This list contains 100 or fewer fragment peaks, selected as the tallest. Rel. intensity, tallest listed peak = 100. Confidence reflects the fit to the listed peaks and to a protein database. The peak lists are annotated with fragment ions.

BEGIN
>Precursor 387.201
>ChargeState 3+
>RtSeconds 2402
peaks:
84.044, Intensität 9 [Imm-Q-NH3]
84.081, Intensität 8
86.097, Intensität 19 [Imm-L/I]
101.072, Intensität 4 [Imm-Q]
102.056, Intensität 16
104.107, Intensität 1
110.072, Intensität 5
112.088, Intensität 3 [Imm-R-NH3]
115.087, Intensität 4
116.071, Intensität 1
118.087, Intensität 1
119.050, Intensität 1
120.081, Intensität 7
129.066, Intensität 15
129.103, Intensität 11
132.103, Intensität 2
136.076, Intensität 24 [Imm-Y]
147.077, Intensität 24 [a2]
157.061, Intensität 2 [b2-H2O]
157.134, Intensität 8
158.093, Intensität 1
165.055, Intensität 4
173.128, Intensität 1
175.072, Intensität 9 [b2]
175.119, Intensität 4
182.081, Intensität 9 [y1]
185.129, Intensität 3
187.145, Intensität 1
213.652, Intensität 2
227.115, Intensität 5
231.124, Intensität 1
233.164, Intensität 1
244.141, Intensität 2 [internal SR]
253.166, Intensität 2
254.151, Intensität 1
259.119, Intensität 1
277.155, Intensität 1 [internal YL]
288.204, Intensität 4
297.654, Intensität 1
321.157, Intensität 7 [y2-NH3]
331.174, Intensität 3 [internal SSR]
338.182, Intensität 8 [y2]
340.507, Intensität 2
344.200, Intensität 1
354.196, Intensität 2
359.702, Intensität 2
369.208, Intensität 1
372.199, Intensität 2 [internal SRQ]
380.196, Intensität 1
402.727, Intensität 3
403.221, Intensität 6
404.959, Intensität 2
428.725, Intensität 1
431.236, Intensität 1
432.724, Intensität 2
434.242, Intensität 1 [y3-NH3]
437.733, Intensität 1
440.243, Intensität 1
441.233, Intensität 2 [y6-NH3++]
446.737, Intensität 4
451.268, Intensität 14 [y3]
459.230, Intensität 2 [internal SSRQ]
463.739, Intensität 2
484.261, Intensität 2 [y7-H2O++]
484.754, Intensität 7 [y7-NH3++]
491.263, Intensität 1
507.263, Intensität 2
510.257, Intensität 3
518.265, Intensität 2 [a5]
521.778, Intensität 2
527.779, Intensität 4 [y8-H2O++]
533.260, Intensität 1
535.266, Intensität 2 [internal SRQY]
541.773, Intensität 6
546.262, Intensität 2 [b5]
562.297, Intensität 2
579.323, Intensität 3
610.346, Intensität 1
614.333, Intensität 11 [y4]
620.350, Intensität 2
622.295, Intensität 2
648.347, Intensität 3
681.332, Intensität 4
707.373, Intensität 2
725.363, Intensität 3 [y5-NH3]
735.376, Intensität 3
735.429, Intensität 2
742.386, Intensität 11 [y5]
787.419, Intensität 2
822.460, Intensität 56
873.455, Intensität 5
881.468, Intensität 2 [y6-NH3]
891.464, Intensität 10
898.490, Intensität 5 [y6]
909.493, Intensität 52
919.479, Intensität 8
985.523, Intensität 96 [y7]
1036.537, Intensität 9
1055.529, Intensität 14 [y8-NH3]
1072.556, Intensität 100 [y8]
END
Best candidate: SSSRQYLRY
P(correct): 99%
Bond coverage: 8 of 8
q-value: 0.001
Measured neutral mass: 1158.581 Da

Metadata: The analysed material came from Homo sapiens. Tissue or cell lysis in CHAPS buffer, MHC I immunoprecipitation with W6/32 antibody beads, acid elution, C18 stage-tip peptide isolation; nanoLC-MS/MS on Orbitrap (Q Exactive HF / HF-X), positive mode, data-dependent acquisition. Recorded for this sample: extract: MHC class I immunoprecipitated peptides. Undigested sample; no protease applied.